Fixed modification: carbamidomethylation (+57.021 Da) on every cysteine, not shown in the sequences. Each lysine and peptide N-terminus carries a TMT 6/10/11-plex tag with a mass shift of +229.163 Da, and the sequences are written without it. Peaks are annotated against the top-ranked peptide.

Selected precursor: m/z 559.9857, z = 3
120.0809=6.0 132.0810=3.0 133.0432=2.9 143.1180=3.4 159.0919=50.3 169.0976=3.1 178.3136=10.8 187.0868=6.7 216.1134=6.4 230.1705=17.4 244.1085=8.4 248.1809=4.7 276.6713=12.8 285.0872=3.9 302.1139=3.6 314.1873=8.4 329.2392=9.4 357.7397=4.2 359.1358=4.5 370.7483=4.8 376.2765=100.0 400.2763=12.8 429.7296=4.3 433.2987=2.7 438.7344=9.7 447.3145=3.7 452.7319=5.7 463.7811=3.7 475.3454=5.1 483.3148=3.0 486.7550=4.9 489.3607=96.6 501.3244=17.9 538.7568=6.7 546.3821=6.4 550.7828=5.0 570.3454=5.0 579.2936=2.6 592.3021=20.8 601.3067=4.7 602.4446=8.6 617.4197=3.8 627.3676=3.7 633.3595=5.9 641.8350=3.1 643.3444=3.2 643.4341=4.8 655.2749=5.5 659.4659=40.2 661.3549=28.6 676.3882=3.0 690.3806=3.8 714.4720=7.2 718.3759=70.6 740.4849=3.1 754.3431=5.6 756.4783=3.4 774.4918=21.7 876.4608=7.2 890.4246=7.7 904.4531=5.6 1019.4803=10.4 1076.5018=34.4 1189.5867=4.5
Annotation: {"376.2765": "y1 +K", "489.3607": "y2 +I", "602.4446": "y3 +L", "659.4659": "y4 +G", "774.4918": "y5 +D", "329.2392": "b1 +V", "400.2763": "b2 +A", "501.3244": "b3 +T", "661.3549": "b4 +C", "718.3759": "b5 +G", "904.4531": "b6 +W", "1019.4803": "b7 +D", "1076.5018": "b8 +G", "1189.5867": "b9 +L", "756.4783": "y5-H2O", "483.3148": "b3-H2O", "643.3444": "b4-H2O", "633.3595": "a4", "690.3806": "a5", "876.4608": "a6", "216.1134": "GW-CO internal", "244.1085": "GW internal", "302.1139": "WD internal", "359.1358": "GWD internal", "133.0432": "immonium C(cam)", "159.0919": "immonium W", "230.1705": "tag ion"}
Likeliest peptide: VATCGWDGLIK, almost certain
Mods: only the fixed ones; Elemental formula: C70[13C]8H126N16[15N]2O20S; Calculated monoisotopic mass: 1676.9326 Da; Precursor mass error: +1.6 ppm; Neutral mass: 1676.935 Da; Order not shown by the fragments: none

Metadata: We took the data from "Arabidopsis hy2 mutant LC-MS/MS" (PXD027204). The sample is from Arabidopsis thaliana. The proteins underwent trypsin digestion. Acquisition: HCD on Orbitrap Fusion Lumos.